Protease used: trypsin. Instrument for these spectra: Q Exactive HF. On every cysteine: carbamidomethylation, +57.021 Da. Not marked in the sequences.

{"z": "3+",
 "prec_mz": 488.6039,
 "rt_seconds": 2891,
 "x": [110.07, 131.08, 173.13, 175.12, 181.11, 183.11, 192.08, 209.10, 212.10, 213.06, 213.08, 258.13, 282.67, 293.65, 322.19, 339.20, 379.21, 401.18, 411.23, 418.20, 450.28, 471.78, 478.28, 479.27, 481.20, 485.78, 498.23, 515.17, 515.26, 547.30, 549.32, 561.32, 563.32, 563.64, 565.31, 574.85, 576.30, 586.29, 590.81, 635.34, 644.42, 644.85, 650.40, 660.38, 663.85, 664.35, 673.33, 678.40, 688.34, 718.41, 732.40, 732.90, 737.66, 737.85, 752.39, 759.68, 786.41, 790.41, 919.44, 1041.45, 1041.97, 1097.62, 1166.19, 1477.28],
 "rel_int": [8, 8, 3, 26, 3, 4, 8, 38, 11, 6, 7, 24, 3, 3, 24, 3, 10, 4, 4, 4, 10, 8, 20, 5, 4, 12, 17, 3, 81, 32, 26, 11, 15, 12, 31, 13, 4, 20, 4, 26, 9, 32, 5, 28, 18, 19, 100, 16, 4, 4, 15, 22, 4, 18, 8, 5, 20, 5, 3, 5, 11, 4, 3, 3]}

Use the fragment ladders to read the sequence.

The neutral mass calculated from the precursor m/z 488.6039 and charge 3+ is 1462.790 Da.

y ions in order from the C-terminus, measured from water plus a proton (19.018):
y1 175.12: +156.10 = R
y3 418.20: +243.08 = tentatively D + Q, or E + N, order unknown
y4 515.26: +97.06 = P
y5 586.29: +71.03 = A
y6 673.33: +87.04 = S
y7 786.41: +113.08 = L/I
From the last y ion to the intact peptide (MH+): 677.39 = residues not identified by this step

The b series goes from the N-terminus, and its starting value is a proton (1.007):
b2 209.10: +208.09 = tentatively A + H, order unknown
b3 322.19: +113.09 = L/I
b4 379.21: +57.02 = G
b5 478.28: +99.07 = V
b6 565.31: +87.03 = S
b7 678.40: +113.09 = L/I

So far the sequence reads <208.09>LGVSLLSAP<243.08>R, with masses in place of the unread parts. L = Leu or Ile.

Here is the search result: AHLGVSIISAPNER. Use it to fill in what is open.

AH weighs 208.096, for the gap of 208.09.
NE weighs 243.086, for the gap of 243.08.
Calculated mass 1462.789 Da; observed 1462.790 Da.

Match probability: 99%
Peak identities: 110.07 imm(H) | 175.12 y1 | 181.11 a2 | 209.10 b2 | 212.10 PN internal | 258.13 y4(2+) | 293.65 y5(2+) | 322.19 b3 | 379.21 b4 | 401.18 y3-17 | 418.20 y3 | 450.28 a5 | 478.28 b5 | 498.23 y4-17 | 515.26 y4 | 547.30 b6-18 | 565.31 b6 | 586.29 y5 | 650.40 a7 | 660.38 b7-18 | 673.33 y6 | 678.40 b7 | 732.40 p(2+) | 732.90 p(2+) iso1 | 786.41 y7